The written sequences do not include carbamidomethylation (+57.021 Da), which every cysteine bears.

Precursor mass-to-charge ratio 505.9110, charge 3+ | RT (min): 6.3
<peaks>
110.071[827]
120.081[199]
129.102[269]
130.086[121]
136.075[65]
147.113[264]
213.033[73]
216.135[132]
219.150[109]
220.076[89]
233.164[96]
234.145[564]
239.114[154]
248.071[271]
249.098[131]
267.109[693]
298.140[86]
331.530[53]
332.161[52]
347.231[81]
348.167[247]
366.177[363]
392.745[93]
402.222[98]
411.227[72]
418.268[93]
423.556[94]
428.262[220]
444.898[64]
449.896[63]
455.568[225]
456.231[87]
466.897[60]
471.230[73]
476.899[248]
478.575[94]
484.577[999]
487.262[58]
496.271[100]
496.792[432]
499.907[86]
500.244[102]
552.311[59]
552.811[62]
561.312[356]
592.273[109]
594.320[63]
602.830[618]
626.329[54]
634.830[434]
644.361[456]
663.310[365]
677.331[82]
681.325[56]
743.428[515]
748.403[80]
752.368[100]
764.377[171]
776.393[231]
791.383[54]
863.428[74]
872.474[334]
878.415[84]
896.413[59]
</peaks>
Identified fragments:
- y(7)²⁺, 392.745
- y(8)²⁺ +A, 428.262
- y(9)²⁺ +H, 496.792
- y(10)²⁺ +E, 561.312
- y(11)²⁺ +M[Oxidation], 634.830
- y(11)³⁺, 423.556
- y(12)³⁺ +C, 476.899
- b(2) +SC, 248.071
- y(10)-H2O²⁺, 552.311
- y(11)-CH4SO²⁺, 602.830
- a(2), 220.076
- precursor-CH4SO³⁺, 484.577
- precursor-H2O³⁺, 499.907
- imm. H, 110.071
- precursor-H2O³⁺ 13C, 500.244
- y(10)-H2O²⁺ 13C, 552.811
Assignment: SCM[Oxidation]EHAVSAVRPR
Confidence: highly likely
Other possibilities: none close
Modifications: oxidation on M3
Molecular formula: C60H102N22O20S2
Calculated mass: 1514.7082 Da
Error: +1.9 ppm
Explained intensity: 39%
Organism: Scophthalmus maximus

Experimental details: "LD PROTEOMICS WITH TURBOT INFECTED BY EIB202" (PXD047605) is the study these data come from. The biological source of the sample is Scophthalmus maximus. Conditions of this sample: material: liver lipid droplets; time: 48 hours post-injection; treatment: PBS injection (control). Proteolytic enzyme: trypsin. The peptide ions were fragmented by HCD; the mass spectrometer was Q Exactive HF.